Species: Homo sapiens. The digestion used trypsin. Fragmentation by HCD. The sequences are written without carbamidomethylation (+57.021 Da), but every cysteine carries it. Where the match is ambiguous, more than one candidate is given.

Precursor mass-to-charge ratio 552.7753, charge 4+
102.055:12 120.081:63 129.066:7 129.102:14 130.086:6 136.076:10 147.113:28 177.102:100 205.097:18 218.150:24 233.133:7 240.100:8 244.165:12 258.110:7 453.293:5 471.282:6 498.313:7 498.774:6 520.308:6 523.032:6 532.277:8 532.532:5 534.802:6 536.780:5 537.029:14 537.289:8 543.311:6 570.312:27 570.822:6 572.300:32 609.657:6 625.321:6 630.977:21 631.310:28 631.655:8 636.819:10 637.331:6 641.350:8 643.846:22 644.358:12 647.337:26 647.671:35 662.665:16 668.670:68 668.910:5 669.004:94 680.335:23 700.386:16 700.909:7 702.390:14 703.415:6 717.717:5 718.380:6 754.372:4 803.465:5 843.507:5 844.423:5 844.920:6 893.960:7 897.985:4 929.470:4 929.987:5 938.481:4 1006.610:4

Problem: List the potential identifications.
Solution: GFIRLDM[+15.9949]SEFQERHEVAK
Conf.: very high, 99%

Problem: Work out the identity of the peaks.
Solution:
immonium E: 102.06
immonium F: 120.08
y1-H2O: 129.10
y1-NH3: 130.09
y1: 147.11
a2: 177.10
b2: 205.10
y2: 218.15
internal-QE-H2O: 240.10
internal-QE: 258.11
prec-CH4SO++++: 536.78
y9++: 572.30
y15+++: 630.98
y15+++ M+1: 631.31
y10++: 636.82
y16+++: 668.67
y16+++ M+1: 669.00
y11++: 680.34
b6: 702.39